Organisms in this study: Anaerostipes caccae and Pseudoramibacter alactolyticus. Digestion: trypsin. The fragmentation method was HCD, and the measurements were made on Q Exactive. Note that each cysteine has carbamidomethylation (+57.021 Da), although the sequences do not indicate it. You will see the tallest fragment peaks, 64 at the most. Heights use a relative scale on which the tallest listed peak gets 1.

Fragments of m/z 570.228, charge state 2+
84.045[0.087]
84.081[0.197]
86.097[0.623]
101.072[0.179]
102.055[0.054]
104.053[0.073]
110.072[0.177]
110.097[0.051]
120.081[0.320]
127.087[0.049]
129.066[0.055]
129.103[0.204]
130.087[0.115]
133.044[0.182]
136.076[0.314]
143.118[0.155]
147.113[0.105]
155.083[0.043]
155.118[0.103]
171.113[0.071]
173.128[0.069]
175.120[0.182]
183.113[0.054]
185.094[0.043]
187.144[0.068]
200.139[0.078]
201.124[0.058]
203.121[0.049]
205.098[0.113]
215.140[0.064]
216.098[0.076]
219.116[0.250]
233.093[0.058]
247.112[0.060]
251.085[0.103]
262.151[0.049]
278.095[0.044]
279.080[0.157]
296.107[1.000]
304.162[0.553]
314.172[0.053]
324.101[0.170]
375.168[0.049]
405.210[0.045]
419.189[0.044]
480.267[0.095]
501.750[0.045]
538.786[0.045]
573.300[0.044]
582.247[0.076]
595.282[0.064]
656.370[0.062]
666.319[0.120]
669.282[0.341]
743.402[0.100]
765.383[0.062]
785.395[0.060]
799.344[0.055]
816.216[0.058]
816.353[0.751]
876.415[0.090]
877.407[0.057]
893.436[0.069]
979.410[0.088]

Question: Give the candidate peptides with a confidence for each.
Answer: CYFSYDER (prob. 99%)

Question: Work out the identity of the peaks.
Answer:
ion	m/z
a2+	296.107
y6+	816.353
y2+	304.162
y5+	669.282
imm F	120.081
imm Y	136.076
y1+	175.120
a1+	133.044
b2+	324.101
y7+	979.410
imm E-H2O	84.045
y4+	582.247
imm E	102.055
y3+	419.189

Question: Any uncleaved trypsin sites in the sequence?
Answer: It has none.

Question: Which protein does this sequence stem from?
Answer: Glycerol-3-phosphate cytidylyltransferase (tagD, B0M984, Anaerostipes caccae), residues 49 to 56.

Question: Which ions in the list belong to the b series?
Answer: b2.

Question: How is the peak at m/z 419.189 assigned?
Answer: m/z 419.189: y3+, the last 3 residues (DER), charge 1+.